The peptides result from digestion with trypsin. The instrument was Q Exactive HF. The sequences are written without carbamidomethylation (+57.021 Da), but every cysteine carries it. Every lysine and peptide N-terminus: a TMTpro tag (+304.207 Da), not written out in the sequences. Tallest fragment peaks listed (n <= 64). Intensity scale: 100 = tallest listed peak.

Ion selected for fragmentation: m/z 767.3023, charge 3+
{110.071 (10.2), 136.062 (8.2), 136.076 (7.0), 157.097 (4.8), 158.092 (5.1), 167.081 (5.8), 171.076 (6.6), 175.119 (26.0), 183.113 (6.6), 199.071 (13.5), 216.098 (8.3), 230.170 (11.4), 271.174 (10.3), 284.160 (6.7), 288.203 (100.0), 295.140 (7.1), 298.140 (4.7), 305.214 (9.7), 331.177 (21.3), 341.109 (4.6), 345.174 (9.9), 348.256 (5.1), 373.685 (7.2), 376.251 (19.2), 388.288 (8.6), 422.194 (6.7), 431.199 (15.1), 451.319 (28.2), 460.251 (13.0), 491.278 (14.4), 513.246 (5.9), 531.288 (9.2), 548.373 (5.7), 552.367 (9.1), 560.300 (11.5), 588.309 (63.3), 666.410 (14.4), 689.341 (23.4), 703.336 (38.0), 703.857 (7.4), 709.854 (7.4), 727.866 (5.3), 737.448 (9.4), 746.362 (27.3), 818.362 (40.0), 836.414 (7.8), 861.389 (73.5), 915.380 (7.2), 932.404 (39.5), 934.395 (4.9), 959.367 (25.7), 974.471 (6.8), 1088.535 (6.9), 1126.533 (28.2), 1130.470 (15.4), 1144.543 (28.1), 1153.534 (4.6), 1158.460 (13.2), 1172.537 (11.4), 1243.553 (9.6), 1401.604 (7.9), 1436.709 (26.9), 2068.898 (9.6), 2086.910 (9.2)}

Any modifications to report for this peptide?
Yes (phosphorylation on S3 and phosphorylation on S8).

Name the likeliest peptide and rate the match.
1. ADS(ph)EGDLS(ph)ENDDGAGDLR [99%]

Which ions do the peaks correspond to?
158.092: y1-NH3, 175.119: y1, 271.174: y2-NH3, 288.203: y2, 305.214: whole tag, 348.256: a1, 376.251: b1, 460.251: y4, 491.278: b2, 531.288: y5, 560.300: b3-H3PO4, 588.309: y6, 689.341: b4-H3PO4, 703.336: y7, 746.362: b5-H3PO4, 818.362: y8, 861.389: b6-H3PO4, 915.380: y9-NH3, 932.404: y9, 959.367: b6, 974.471: b7-H3PO4, 1130.470: y11-H3PO4, 1243.553: y12-H3PO4

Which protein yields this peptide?
A-kinase anchor protein 8 (Akap8, Q63014), residues 319 to 336.

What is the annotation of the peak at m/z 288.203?
m/z 288.203 = y2; the last 2 residues (LR), charge 1+.